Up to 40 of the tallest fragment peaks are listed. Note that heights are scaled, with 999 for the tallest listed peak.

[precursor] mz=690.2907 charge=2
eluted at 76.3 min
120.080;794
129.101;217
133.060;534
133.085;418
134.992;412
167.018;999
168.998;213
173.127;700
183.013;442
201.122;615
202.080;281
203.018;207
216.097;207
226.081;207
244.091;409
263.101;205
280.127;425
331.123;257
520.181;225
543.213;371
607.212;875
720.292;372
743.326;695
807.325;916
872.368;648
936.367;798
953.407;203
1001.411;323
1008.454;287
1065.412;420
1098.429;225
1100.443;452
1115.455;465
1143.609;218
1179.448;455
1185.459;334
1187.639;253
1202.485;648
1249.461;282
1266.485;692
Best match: no reliable match
Measured neutral mass: 1378.567 Da

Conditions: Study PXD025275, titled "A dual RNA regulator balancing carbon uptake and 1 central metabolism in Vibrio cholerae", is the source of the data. The sample analysed here came from Vibrio cholerae O1 biovar El Tor str. N16961. Experimental condition: material: cell lysate immunoprecipitate; genotype: wild type with empty vector control; treatment: anti-FLAG pull-down; medium: LB; time: mid-log phase. Proteins were proteolysed with trypsin. Measured on Q Exactive Plus (HCD).